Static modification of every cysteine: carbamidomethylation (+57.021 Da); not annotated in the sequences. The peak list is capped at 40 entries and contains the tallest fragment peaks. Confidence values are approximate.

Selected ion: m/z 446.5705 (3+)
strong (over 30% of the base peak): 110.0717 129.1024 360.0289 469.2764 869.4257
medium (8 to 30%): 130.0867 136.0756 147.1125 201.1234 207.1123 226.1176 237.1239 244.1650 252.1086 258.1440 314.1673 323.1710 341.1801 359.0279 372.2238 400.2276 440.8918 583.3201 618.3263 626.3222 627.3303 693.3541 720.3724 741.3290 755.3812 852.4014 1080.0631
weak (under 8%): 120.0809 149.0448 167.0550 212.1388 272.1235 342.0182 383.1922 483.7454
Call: KGVDFAHNPPQK, probable, 90%
Modifications: none; Precursor error: +0.7 ppm; Intensity explained: 60%; Precursor neutral mass: 1336.690 Da; Order not fixed by the main ion series: K1-A6, P10-Q11
Labelled peaks: {"147.1125": "y1", "372.2238": "y3", "469.2764": "y4", "583.3201": "y5", "720.3724": "y6", "618.3263": "b6", "755.3812": "b7", "869.4257": "b8", "483.7454": "b9++", "129.1024": "y1-H2O", "130.0867": "y1-NH3", "258.1440": "y2-NH3", "383.1922": "b4-NH3", "852.4014": "b8-NH3", "440.8918": "precursor-NH3+++", "226.1176": "int(PQ)", "252.1086": "int(HN)", "272.1235": "int(GVD)", "323.1710": "int(PPQ)", "110.0717": "imm H", "120.0809": "imm F"}

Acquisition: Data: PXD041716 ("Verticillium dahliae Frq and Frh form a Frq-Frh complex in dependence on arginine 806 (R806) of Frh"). The biological material was derived from Verticillium dahliae JR2. Experimental condition: strain: JR2; material: mycelium; medium: simulated xylem medium; time: 2 days; extract: GFP pull-down eluate. Digestion of the proteins employed trypsin. Spectrometer: Q Exactive HF. Where isotope peaks gave a fragment's charge, it was converted to its singly charged m/z.